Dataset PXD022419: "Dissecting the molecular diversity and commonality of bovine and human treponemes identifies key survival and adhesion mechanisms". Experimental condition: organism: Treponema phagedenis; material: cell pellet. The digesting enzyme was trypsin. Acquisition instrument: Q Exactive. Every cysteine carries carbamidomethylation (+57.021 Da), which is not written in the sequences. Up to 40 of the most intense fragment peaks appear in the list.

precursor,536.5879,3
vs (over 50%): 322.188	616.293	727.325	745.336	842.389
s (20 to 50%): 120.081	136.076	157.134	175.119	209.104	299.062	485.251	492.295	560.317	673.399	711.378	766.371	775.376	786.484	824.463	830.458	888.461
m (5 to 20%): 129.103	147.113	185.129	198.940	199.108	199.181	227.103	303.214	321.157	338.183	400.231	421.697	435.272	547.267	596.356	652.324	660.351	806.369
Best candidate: AHLIGCNPEMFYR - very high, 99%
Mass error: +2.1 ppm; From protein: NAD kinase (ppnK, A0A0B7GUI0); Residues: 259-271; Neutral mass: 1606.742 Da; Order taken from the database: A1-H2
Labelled peaks: {"y4": 616.293, "y6": 842.389, "b3": 322.188, "y5-18": 727.325, "y5": 745.336, "b2": 209.104, "y1": 175.119, "b7": 766.371, "y3": 485.251, "imm. F": 120.081, "b5": 492.295, "imm. Y": 136.076, "b4": 435.272, "y6^2": 421.697, "internal PE": 227.103, "y2": 338.183, "b6": 652.324, "y2-17": 321.157, "internal PE-28": 199.108}